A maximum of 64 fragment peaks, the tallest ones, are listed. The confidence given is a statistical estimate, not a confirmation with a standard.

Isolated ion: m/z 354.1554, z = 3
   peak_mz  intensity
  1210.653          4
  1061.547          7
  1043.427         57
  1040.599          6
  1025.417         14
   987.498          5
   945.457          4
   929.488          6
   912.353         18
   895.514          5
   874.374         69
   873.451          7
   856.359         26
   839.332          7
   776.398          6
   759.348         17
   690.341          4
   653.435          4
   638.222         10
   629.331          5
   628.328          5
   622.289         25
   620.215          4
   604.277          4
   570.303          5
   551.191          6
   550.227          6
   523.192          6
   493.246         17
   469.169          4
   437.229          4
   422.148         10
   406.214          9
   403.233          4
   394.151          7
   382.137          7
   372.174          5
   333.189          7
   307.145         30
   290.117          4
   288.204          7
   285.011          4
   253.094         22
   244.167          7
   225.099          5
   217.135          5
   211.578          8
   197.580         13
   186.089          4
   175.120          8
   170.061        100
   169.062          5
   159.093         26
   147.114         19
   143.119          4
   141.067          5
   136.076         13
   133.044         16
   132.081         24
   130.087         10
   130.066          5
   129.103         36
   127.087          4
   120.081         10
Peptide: WDHESVC(cam)K (prob. 99%)
Modifications: carbamidomethylation on C7; Molecular formula: C45H65N13O15S; Mass error: -0.0 ppm; Share of listed intensity explained: 40%; Bonds covered: 7 of 7; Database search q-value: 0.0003; Taxon: Homo sapiens; Residues whose order the peaks leave open: none
Peak assignments:
m/z 147.114: y1
m/z 307.145: y2
m/z 406.214: y3
m/z 493.246: y4
m/z 622.289: y5
m/z 759.348: y6
m/z 874.374: y7
m/z 129.103: y1-18
m/z 130.087: y1-17
m/z 290.117: y2-17
m/z 604.277: y5-18
m/z 856.359: y7-18
m/z 382.137: int DHE
m/z 469.169: int DHES
m/z 133.044: immonium C(cam)
m/z 159.093: immonium W

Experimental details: The sample derives from Homo sapiens. The peptides result from digestion with trypsin. For these measurements the instrument was Orbitrap Exploris 480. Fragment m/z values are singly charged equivalents where a charge could be assigned, and as recorded otherwise.